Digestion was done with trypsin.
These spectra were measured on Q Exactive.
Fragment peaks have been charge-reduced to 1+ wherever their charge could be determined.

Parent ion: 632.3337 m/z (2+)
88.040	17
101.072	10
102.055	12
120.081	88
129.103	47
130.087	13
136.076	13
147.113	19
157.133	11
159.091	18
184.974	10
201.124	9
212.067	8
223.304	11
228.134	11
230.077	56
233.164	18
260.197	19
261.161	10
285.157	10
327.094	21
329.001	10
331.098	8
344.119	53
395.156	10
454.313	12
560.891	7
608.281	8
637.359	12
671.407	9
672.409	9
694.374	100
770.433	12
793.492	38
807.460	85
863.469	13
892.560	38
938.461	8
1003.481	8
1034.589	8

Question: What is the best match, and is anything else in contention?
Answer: DNNLLGTFELK
Estimated probability: 0.99

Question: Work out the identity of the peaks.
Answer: a1 at 88.040, E immonium at 102.055, F immonium at 120.081, y1-H2O at 129.103, y1-NH3 at 130.087, y1 at 147.113, b2-H2O at 212.067, int NL at 228.134, b2 at 230.077, y2 at 260.197, b3-NH3 at 327.094, b3 at 344.119, y5 at 637.359, y6 at 694.374, y7 at 807.460, y9 at 1034.589

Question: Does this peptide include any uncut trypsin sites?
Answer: Missed cleavages: none.

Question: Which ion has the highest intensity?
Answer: The signal at m/z 694.374 corresponds to y6, namely the last 6 residues (GTFELK), charge 1+.

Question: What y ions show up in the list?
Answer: y1, y2, y5, y6, y7 and y9.